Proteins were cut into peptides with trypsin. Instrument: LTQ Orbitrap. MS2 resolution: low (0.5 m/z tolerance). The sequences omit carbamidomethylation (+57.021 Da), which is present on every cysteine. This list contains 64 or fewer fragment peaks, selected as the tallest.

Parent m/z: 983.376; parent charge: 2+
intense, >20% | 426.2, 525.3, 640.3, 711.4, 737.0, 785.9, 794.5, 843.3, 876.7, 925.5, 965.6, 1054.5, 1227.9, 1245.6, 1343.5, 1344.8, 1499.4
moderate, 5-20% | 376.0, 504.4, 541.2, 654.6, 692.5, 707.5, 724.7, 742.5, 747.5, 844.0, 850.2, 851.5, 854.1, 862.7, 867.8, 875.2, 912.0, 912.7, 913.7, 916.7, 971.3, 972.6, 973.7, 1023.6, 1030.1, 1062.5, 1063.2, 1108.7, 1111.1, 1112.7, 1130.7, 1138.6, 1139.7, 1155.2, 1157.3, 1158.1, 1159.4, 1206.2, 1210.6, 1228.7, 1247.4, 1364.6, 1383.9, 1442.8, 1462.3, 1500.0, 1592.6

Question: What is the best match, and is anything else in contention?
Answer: S(ph)IDAGVDAS(ph)DDQQDITR (very likely, 90%) / S(ph)IDAGVDASDDQQDIT(ph)R (long shot, 5%)

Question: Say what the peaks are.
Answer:
ion	m/z
b5-H3PO4+	426.2
y4+	504.4
b6-H3PO4+	525.3
b7-H3PO4+	640.3
b8-H3PO4+	711.4
y14-H3PO4++	737.0
y6-H2O+	742.5
y14++	785.9
y15-H3PO4++	794.5
y15++	843.3
y7+	875.2
y9+	1157.3
y9+ M+1	1158.1
b11+	1206.2
y11-H3PO4+	1245.6
y11+	1343.5
b13+	1462.3
y13+	1499.4
b15-H3PO4+	1592.6

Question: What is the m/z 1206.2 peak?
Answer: m/z 1206.2 is identified as b11+, representing the first 11 residues (SIDAGVDASDD), charge 1+.

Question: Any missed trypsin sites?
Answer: Zero missed sites.

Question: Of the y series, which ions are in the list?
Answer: y4, y7, y9, y11, y13, y14 and y15.

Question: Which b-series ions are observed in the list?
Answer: b11 and b13.